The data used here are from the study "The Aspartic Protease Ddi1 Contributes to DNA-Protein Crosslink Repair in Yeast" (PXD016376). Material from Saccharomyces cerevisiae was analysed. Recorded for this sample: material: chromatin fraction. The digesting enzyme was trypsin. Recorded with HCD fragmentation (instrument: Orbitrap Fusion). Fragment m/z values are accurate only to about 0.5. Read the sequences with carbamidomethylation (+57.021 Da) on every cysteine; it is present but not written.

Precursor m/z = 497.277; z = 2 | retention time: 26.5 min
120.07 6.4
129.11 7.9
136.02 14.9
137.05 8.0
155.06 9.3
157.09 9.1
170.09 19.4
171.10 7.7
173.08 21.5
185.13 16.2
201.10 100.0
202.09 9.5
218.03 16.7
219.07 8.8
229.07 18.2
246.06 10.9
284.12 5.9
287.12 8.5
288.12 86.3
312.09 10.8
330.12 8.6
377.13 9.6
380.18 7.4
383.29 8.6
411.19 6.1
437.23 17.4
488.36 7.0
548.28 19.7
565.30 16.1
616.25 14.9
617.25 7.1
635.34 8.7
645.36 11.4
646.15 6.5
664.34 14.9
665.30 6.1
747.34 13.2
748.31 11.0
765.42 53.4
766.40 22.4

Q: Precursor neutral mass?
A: 992.539 Da [(m/z − 1.00728) × 2].

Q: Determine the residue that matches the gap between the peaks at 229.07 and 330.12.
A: Observed difference: 101.05. Matching residue: threonine (T). Residue mass: 101.05.

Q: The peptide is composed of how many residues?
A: Residues: 9.

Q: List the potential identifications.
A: DITVQGPQK(+8)
Posterior probability: 0.99
Also possible: none

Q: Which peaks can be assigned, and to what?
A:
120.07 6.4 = ?
129.11 7.9 = ?
136.02 14.9 = ?
137.05 8.0 = ?
155.06 9.3 = y1
157.09 9.1 = ?
170.09 19.4 = ?
171.10 7.7 = ?
173.08 21.5 = ?
185.13 16.2 = ?
201.10 100.0 = a2
202.09 9.5 = ?
218.03 16.7 = ?
219.07 8.8 = ?
229.07 18.2 = b2
246.06 10.9 = ?
284.12 5.9 = ?
287.12 8.5 = ?
288.12 86.3 = ?
312.09 10.8 = b3-18
330.12 8.6 = b3
377.13 9.6 = ?
380.18 7.4 = y3
383.29 8.6 = y7(2+)
411.19 6.1 = b4-18
437.23 17.4 = y4
488.36 7.0 = p-18(2+)
548.28 19.7 = y5-17
565.30 16.1 = y5
616.25 14.9 = ?
617.25 7.1 = ?
635.34 8.7 = ?
645.36 11.4 = ?
646.15 6.5 = ?
664.34 14.9 = y6
665.30 6.1 = y6 13C
747.34 13.2 = y7-18
748.31 11.0 = ?
765.42 53.4 = y7
766.40 22.4 = y7 13C

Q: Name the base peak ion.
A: m/z 201.10 is a2: the first 2 residues (DI), charge 1+, minus CO.

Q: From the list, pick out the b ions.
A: b2 and b3.

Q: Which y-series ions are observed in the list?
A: y1, y3, y4, y5, y6 and y7.